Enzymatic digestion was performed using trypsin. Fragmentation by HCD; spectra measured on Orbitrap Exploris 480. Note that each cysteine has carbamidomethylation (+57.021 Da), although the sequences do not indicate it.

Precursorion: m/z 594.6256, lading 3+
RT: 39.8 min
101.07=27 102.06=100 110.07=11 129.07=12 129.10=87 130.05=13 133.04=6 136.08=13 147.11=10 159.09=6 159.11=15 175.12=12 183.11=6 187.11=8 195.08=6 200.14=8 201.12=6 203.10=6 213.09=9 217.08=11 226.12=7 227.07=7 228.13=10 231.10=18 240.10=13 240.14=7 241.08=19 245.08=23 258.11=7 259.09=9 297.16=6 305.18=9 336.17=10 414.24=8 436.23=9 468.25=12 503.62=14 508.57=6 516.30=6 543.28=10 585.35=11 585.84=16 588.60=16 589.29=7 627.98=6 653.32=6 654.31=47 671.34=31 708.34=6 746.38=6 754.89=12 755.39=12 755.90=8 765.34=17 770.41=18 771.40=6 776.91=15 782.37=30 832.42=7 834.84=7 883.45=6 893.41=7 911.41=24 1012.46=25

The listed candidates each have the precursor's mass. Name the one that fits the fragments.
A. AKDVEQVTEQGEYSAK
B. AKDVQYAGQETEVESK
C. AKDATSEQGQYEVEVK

A fits best. The number of matched b and y ions is 14 for A, 3 for B and 2 for C.

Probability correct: 0.99
Explained peaks: 101.07 = imm. Q, 102.06 = imm. E, 129.10 = y1-H2O, 136.08 = imm. Y, 147.11 = y1, 183.11 = b2-NH3, 200.14 = b2, 201.12 = y2-NH3, 297.16 = b3-H2O, 305.18 = y3, 336.17 = b6^2, 414.24 = b4, 436.23 = b8^2, 468.25 = y4, 543.28 = b5, 653.32 = b6-H2O, 654.31 = y6, 671.34 = b6, 765.34 = y7-NH3, 770.41 = b7, 782.37 = y7, 893.41 = y8-H2O, 911.41 = y8, 1012.46 = y9